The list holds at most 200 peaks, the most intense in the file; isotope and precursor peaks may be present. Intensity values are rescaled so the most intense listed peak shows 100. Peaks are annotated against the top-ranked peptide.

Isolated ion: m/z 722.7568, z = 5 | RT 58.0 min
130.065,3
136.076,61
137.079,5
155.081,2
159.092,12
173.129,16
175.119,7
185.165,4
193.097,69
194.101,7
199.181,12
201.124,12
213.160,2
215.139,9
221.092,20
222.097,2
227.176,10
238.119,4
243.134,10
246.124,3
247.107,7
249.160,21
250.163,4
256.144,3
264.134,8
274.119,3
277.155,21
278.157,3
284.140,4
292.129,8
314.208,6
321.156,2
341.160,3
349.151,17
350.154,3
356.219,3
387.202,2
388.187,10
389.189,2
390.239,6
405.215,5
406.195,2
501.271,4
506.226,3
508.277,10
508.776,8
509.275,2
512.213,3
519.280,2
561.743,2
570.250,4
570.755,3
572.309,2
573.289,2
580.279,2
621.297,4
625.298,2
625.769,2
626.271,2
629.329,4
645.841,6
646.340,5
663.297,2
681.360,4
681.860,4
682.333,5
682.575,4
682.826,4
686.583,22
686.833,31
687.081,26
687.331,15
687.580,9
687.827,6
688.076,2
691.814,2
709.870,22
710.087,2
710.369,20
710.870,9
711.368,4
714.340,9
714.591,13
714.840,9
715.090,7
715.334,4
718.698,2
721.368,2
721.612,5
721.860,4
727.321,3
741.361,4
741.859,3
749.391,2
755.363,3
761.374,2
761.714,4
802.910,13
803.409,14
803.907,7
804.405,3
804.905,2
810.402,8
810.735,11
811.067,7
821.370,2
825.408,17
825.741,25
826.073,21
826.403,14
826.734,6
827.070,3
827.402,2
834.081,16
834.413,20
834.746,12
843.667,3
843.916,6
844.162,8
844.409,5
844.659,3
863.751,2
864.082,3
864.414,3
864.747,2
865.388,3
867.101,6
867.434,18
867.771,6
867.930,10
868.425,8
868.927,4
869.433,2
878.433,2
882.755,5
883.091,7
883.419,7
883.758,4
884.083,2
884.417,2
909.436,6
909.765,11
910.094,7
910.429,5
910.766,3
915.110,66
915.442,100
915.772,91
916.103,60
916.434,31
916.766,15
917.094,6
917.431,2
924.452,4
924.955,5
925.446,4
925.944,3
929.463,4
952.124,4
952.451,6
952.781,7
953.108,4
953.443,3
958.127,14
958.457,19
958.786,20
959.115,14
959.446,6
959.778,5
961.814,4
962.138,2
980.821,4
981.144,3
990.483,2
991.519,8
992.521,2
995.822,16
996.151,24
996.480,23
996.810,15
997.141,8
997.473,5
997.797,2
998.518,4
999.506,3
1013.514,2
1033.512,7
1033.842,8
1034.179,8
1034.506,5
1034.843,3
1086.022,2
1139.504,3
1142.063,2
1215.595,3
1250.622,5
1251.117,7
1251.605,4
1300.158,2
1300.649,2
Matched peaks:
175.119	y1 +R
508.277	y8^2
572.309	y9^2 +Q
645.841	y10^2 +F
681.360	y11^2 +A
709.870	y12^2 +G
802.910	y13^2 +W
924.452	y15^2 +NE
1086.022	y17^2 +HW
825.408	y19^3 +FR
863.751	y20^3 +D
882.755	y21^3 +G
915.110	y22^3 +P
958.127	y23^3 +E
995.822	y24^3 +L
1033.512	y25^3 +L
221.092	b2 +GY
349.151	b3 +Q
512.213	b4 +Y
625.298	b5 +L
998.518	y8-NH3
193.097	a2
321.156	a3
155.081	int PG
173.129	int SL-CO
199.181	int LL-CO
201.124	int SL
215.139	int LE-CO
227.176	int LL
243.134	int LE
249.160	int YL-CO
264.134	int YQ-CO
277.155	int YL
292.129	int YQ
356.219	int LLE
390.239	int YLL
405.215	int QYL
519.280	int YLLE
136.076	Imm-Y
159.092	Imm-W
137.079	Imm-Y+i
194.101	a2+i
222.097	b2+i
250.163	int YL-CO+i
278.157	int YL+i
350.154	b3+i
508.776	y8^2+i
509.275	y8^2+2i
646.340	y10^2+i
681.860	y11^2+i
710.369	y12^2+i
710.870	y12^2+2i
711.368	y12^2+3i
803.409	y13^2+i
803.907	y13^2+2i
804.405	y13^2+3i
825.741	y19^3+i
826.073	y19^3+2i
826.403	y19^3+3i
864.082	y20^3+i
864.414	y20^3+2i
864.747	y20^3+3i
883.091	y21^3+i
883.419	y21^3+2i
883.758	y21^3+3i
915.442	y22^3+i
915.772	y22^3+2i
916.103	y22^3+3i
924.955	y15^2+i
958.457	y23^3+i
958.786	y23^3+2i
959.115	y23^3+3i
996.151	y24^3+i
996.480	y24^3+2i
996.810	y24^3+3i
1033.842	y25^3+i
1034.179	y25^3+2i
1034.506	y25^3+3i
Peptide: GYQYLLEPGDFRHWNEWGAFQPQMQSLRR
How sure: almost certain
Calculated mass: 3608.7160 Da; Precursor mass error: +8.7 ppm; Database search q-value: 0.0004; Protein match: Beta-crystallin B1 (CRYBB1, P53674); Protein positions: 203-231; Measured neutral mass: 3608.748 Da; Order not shown by the fragments: G1-Y2, F11-R12, H13-W14, N15-E16, P22-R28

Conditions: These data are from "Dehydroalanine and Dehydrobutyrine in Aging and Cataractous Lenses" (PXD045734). The sample derives from Homo sapiens. Recorded for this sample: material: lens fiber cells; extract: urea-insoluble fraction; lens region: inner nucleus. The protease here was trypsin. Spectra from Q Exactive, fragmentation method HCD.